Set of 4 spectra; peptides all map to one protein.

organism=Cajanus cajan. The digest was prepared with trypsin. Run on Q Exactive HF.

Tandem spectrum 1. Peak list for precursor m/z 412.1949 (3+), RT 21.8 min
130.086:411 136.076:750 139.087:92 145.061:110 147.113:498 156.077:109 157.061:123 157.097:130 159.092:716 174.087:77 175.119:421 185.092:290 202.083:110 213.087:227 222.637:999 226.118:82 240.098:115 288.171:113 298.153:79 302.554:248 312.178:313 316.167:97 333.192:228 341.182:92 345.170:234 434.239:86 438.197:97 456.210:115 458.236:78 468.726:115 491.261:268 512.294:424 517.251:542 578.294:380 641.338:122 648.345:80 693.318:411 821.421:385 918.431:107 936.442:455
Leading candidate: GGSPDKDSGTWK (near certain, 99%)
Annotation:
130.086 411 y1-NH3
136.076 750 unassigned
139.087 92 unassigned
145.061 110 int. GS
147.113 498 y1
156.077 109 unassigned
157.061 123 unassigned
157.097 130 int. SP-CO
159.092 716 imm. W
174.087 77 a3
175.119 421 unassigned
185.092 290 int. SP
202.083 110 b3
213.087 227 int. PD
222.637 999 unassigned
226.118 82 unassigned
240.098 115 unassigned
288.171 113 unassigned
298.153 79 unassigned
302.554 248 unassigned
312.178 313 unassigned
316.167 97 y2-NH3
333.192 228 y2
341.182 92 int. PDK
345.170 234 y9+++
434.239 86 y3
438.197 97 unassigned
456.210 115 int. PDKD
458.236 78 unassigned
468.726 115 y8++
491.261 268 y4
512.294 424 unassigned
517.251 542 y9++
578.294 380 y5
641.338 122 unassigned
648.345 80 unassigned
693.318 411 y6
821.421 385 y7
918.431 107 y8-H2O
936.442 455 y8

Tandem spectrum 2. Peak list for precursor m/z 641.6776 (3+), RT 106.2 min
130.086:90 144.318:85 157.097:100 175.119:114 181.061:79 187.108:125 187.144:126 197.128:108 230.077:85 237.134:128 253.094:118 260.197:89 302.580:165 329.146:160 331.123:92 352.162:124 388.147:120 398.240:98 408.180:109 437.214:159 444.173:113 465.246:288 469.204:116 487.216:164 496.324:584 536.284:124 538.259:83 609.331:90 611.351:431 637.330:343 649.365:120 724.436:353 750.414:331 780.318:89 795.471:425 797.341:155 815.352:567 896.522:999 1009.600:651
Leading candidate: VGSQDVNDVLTAIDHVIK (near certain, 99%)
Annotation:
130.086 90 y1-NH3
144.318 85 unassigned
157.097 100 b2
175.119 114 unassigned
181.061 79 unassigned
187.108 125 unassigned
187.144 126 unassigned
197.128 108 unassigned
230.077 85 int. ND
237.134 128 int. HV
253.094 118 int. DH
260.197 89 y2
302.580 165 unassigned
329.146 160 int. DVN
331.123 92 int. SQD
352.162 124 int. DHV
388.147 120 int. GSQD
398.240 98 y7++
408.180 109 unassigned
437.214 159 int. AIDH
444.173 113 int. DVND
465.246 288 int. IDHV
469.204 116 b5-H2O
487.216 164 b5
496.324 584 y4
536.284 124 unassigned
538.259 83 unassigned
609.331 90 unassigned
611.351 431 y5
637.330 343 unassigned
649.365 120 unassigned
724.436 353 y6
750.414 331 unassigned
780.318 89 unassigned
795.471 425 y7
797.341 155 b8-H2O
815.352 567 b8
896.522 999 y8
1009.600 651 y9

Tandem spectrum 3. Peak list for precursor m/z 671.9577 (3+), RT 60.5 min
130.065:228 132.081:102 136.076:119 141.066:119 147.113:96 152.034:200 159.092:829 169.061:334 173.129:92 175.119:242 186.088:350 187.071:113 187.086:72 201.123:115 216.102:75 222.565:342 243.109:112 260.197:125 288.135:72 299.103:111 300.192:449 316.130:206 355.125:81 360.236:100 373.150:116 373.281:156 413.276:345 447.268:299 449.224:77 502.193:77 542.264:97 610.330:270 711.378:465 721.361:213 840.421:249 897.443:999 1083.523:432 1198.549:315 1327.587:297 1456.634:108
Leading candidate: GQGEWEEDWGETYSGKR (near certain, 99%)
Annotation:
130.065 228 unassigned
132.081 102 unassigned
136.076 119 imm. Y
141.066 119 unassigned
147.113 96 unassigned
152.034 200 unassigned
159.092 829 imm. W
169.061 334 b2-NH3
173.129 92 unassigned
175.119 242 y1
186.088 350 b2
187.071 113 int. GE
187.086 72 unassigned
201.123 115 unassigned
216.102 75 unassigned
222.565 342 unassigned
243.109 112 b3
260.197 125 unassigned
288.135 72 int. EW-CO
299.103 111 unassigned
300.192 449 unassigned
316.130 206 int. EW
355.125 81 b4-NH3
360.236 100 y3
373.150 116 int. GEW
373.281 156 unassigned
413.276 345 unassigned
447.268 299 y4
449.224 77 y8++
502.193 77 int. GEWE
542.264 97 y9++
610.330 270 y5
711.378 465 y6
721.361 213 unassigned
840.421 249 y7
897.443 999 y8
1083.523 432 y9
1198.549 315 y10
1327.587 297 y11
1456.634 108 y12

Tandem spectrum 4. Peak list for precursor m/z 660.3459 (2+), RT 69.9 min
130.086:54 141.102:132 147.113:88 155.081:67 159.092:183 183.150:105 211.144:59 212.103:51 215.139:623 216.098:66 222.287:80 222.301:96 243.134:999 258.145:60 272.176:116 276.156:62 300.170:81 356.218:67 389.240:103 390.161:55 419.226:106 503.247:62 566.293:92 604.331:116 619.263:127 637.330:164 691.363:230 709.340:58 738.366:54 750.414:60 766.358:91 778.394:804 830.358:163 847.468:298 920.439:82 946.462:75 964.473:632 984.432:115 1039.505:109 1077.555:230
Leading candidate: LEIWSSSQLEK (near certain, 99%)
Annotation:
130.086 54 y1-NH3
141.102 132 unassigned
147.113 88 y1
155.081 67 unassigned
159.092 183 imm. W
183.150 105 unassigned
211.144 59 unassigned
212.103 51 unassigned
215.139 623 a2
216.098 66 int. SQ
222.287 80 unassigned
222.301 96 unassigned
243.134 999 b2
258.145 60 y2-H2O
272.176 116 int. IW-CO
276.156 62 y2
300.170 81 int. IW
356.218 67 b3
389.240 103 y3
390.161 55 int. SSSQ
419.226 106 unassigned
503.247 62 unassigned
566.293 92 unassigned
604.331 116 y5
619.263 127 unassigned
637.330 164 unassigned
691.363 230 y6
709.340 58 unassigned
738.366 54 unassigned
750.414 60 unassigned
766.358 91 unassigned
778.394 804 y7
830.358 163 unassigned
847.468 298 unassigned
920.439 82 unassigned
946.462 75 y8-H2O
964.473 632 y8
984.432 115 unassigned
1039.505 109 unassigned
1077.555 230 y9

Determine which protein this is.
acylaminoacyl-peptidase (KK1_040596, A0A151R6E1).

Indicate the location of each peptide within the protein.
LEIWSSSQLEK (115-125), GGSPDKDSGTWK (178-189), GQGEWEEDWGETYSGKR (190-206), VGSQDVNDVLTAIDHVIK (579-596).

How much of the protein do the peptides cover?
covered=58; length=758 residues; coverage=8%